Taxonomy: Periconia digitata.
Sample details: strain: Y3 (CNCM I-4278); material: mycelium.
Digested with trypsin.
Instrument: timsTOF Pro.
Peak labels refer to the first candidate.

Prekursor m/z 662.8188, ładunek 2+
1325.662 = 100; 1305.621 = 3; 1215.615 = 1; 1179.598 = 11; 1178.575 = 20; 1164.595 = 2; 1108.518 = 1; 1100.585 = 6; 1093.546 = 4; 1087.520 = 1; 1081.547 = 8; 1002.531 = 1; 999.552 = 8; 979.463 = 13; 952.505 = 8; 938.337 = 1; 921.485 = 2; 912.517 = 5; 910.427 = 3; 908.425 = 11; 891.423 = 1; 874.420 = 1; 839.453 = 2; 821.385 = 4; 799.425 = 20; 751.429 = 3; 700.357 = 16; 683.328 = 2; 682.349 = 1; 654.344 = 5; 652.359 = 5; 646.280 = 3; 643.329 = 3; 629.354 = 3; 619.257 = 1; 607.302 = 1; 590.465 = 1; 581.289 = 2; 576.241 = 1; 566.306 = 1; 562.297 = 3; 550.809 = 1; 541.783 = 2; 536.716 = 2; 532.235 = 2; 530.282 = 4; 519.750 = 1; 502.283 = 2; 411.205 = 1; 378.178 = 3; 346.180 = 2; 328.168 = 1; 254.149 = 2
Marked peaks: y_3 = 378.178, y_5 = 562.297, y_7(2+) = 411.205, y_8 = 908.425, y_9 = 979.463, b_3 = 346.180, b_3-18 = 328.168
Possible identities:
* MTIASC(+57.02)VAIC(+57.02)AK [90%]
Formula: C54H97N15O17S3 | Theoretical neutral mass: 1323.6349 Da | Precursor error: -8.9 ppm | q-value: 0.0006 | From protein: WSC domain-containing protein (PDIGIT_LOCUS10898, A0A9W4UP33) | Residues: 408-419 | Species: Periconia digitata | Residues the ladder does not order: M1-I3, C6-V7, A8-I9, C10-K12
Likely co-fragmented peptide: FPENSVSLYAAK [z=2] - y_6 = 652.359, y_7 = 751.429, b_8 = 874.420, y_9 = 952.505, y_10 = 1081.547, b_10 = 1108.518